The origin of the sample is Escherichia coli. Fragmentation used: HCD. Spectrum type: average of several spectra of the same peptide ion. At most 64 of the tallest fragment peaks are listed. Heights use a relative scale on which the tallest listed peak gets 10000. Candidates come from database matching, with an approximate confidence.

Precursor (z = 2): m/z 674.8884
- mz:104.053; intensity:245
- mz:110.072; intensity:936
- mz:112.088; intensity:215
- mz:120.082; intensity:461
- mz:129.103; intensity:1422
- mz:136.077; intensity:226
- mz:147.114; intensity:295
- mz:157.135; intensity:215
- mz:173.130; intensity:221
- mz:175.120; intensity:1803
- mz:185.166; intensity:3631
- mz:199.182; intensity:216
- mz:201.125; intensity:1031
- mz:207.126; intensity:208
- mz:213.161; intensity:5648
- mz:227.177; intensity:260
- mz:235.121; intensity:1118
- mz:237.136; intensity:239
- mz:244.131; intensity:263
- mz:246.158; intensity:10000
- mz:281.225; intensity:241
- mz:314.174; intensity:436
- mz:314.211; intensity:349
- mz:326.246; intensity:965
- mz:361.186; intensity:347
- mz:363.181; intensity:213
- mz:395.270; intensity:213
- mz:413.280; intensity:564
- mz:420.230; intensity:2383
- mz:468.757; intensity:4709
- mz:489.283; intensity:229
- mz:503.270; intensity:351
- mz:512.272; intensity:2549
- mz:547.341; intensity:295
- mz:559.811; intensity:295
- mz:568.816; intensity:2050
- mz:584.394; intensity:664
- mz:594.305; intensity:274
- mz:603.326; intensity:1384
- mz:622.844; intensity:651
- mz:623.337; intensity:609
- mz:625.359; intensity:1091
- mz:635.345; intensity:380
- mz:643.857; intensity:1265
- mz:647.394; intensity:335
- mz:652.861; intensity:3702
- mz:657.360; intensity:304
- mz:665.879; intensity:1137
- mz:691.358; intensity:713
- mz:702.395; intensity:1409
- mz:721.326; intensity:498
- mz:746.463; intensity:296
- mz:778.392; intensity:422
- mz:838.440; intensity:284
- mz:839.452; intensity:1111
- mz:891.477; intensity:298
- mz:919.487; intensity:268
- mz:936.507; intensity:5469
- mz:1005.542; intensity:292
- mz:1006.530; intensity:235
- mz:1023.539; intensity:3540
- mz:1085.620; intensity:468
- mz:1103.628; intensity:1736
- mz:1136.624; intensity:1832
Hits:
- VLISPHVNKDAR (firm)
Molecular formula: C59H101N19O17 | Monoisotopic mass: 1347.7623 Da | Order not shown by the fragments: none
Fragment matches:
y_1	175.120
y_2	246.158
y_3	361.186
y_4	489.283
y_5	603.326
y_6	702.395
y_7	839.452
y_7^2	420.230
y_8	936.507
y_8^2	468.757
y_9	1023.539
y_9^2	512.272
y_10	1136.624
y_10^2	568.816
y_11^2	625.359
b_2	213.161
b_3	326.246
b_4	413.280
b_6	647.394
b_7	746.463
b_10	1103.628
y_8-17	919.487
y_9-18^2	503.270
y_10-18^2	559.811
b_4-18	395.270
b_10-18	1085.620
a_2	185.166
internal IS-28	173.130
internal LI-28	199.182
internal IS	201.125
internal PH-28	207.126
internal LI	227.177
internal PH	235.121
internal HV	237.136
internal KD	244.131
internal LIS	314.211
internal PHVNKD	691.358
H immonium	110.072
R-17 immonium	112.088